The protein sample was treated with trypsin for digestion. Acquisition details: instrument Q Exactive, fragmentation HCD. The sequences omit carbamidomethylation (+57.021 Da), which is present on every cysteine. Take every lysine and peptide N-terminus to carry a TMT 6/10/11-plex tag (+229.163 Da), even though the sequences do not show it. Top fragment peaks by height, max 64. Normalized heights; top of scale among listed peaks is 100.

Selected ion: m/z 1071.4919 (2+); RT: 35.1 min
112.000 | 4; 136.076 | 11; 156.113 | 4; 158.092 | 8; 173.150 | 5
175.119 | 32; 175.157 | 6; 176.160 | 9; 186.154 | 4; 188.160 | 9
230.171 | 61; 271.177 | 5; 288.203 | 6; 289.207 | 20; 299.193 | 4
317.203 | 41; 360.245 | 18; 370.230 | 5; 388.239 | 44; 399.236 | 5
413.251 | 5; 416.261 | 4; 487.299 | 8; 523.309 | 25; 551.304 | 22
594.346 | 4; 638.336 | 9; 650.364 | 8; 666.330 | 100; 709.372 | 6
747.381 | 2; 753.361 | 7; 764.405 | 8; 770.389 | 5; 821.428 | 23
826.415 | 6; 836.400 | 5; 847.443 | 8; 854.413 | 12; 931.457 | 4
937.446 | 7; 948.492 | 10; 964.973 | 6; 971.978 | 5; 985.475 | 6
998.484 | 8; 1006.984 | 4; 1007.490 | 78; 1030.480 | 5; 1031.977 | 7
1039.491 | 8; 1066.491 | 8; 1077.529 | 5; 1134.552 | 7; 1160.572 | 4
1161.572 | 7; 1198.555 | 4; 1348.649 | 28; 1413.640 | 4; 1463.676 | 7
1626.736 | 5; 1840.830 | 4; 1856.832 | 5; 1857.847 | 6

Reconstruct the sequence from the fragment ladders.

Charge 2+ and m/z 1071.4919 put the neutral mass of the precursor at 2140.969 Da.

y ladder as read from the C-terminus, with water plus a proton (19.018) as the base:
y1 175.119: +156.101 = R
y2 288.203: +113.084 = L/I
y3 416.261: +128.058 = Q
y4 487.299: +71.038 = A
y5 650.364: +163.065 = Y
y6 764.405: +114.041 = N
Subtract the last y ion from the whole peptide (MH+): 1377.57 = a gap, left open

For the b series, read from the N-terminus and start from a proton (1.007):
b1 317.203: +316.196 = S with the terminal +229.16
b2 388.239: +71.036 = A
b3 551.304: +163.065 = Y
b4 666.330: +115.026 = D
b5 753.361: +87.031 = S
b6 854.413: +101.052 = T

Between the cleavages of b 854.413 and y 764.405, by the precursor mass: 524.17 = a gap, left open

Combined: SAYDST[524.17]NYAQLR. These steps give only the mass of each gap. Read L as L or I.

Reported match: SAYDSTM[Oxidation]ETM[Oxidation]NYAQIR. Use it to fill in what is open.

- M[Oxidation]ETM[Oxidation]: calculated 524.161, observed 524.17
The peptide's calculated mass is 2140.961 Da.

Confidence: 0.99
What each peak is: 175.119 y1 | 288.203 y2 | 416.261 y3 | 487.299 y4 | 650.364 y5 | 764.405 y6 | 317.203 b1 | 388.239 b2 | 551.304 b3 | 666.330 b4 | 753.361 b5 | 854.413 b6 | 158.092 y1-NH3 | 271.177 y2-NH3 | 399.236 y3-NH3 | 747.381 y6-NH3 | 847.443 y7-CH4SO | 948.492 y8-CH4SO | 1077.529 y9-CH4SO | 370.230 b2-H2O | 836.400 b6-H2O | 937.446 b7-CH4SO | 1066.491 b8-CH4SO | 289.207 a1 | 360.245 a2 | 523.309 a3 | 638.336 a4 | 826.415 a6 | 1039.491 precursor-CH4SO^2 | 136.076 immonium Y | 230.171 cleaved tag